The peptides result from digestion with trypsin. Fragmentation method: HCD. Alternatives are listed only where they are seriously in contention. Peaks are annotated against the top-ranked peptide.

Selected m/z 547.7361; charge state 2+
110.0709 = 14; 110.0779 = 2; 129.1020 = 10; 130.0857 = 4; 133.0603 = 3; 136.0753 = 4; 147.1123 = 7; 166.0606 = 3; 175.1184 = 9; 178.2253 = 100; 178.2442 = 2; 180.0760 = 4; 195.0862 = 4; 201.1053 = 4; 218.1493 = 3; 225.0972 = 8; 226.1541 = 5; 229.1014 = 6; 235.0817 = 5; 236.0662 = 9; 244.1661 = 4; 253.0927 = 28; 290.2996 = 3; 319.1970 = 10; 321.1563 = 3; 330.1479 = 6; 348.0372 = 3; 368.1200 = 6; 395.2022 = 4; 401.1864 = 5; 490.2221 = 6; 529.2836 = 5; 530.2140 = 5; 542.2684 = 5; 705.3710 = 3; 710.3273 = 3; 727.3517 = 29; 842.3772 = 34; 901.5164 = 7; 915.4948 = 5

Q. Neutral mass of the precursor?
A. Neutral mass: 1093.458 Da; formula: (m/z − 1.00728) × 2.

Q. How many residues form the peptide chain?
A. 9 residues in total.

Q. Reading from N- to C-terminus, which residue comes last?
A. That is arginine (R).

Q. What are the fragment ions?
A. 175.1184 -> y(1) +R | 395.2022 -> y(3) +GY | 542.2684 -> y(4) +F | 727.3517 -> y(6) +GQ | 842.3772 -> y(7) +D | 490.2221 -> y(8)++ +H | 253.0927 -> b(2) +DH | 368.1200 -> b(3) +D | 321.1563 -> y(2)-NH3 | 710.3273 -> y(6)-NH3 | 235.0817 -> b(2)-H2O | 225.0972 -> a(2) | 110.0709 -> imm. H | 136.0753 -> imm. Y

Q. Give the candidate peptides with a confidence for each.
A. DHDGQFGYR
Reliability: very high, 99%

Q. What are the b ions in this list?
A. b2 and b3.

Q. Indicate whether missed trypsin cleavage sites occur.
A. No missed sites.